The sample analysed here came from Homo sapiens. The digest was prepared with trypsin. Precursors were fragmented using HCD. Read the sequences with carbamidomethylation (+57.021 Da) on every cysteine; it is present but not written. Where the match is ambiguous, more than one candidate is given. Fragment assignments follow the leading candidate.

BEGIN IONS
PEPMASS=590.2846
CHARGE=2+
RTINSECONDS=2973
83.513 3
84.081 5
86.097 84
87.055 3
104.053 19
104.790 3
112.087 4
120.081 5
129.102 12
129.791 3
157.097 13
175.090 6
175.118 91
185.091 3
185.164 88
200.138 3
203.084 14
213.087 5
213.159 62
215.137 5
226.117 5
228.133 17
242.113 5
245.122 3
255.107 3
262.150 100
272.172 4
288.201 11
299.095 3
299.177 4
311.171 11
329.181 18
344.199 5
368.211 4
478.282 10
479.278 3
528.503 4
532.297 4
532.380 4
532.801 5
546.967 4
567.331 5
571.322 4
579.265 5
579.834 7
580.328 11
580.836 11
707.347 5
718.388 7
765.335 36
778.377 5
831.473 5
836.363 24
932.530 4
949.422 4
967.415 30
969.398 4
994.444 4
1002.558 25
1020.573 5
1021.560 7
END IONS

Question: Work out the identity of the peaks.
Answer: 86.097 [L/I immonium], 104.053 [M immonium], 112.087 [R-NH3 immonium], 175.090 [int. MA-CO], 175.118 [y_1], 185.164 [a_2], 203.084 [int. MA], 213.159 [b_2], 245.122 [y_2-NH3], 262.150 [y_2], 344.199 [b_3], 765.335 [y_7], 967.415 [y_9]

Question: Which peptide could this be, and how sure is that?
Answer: LVMAGETTN[Deamidated]SR
Confidence: very strong, 98%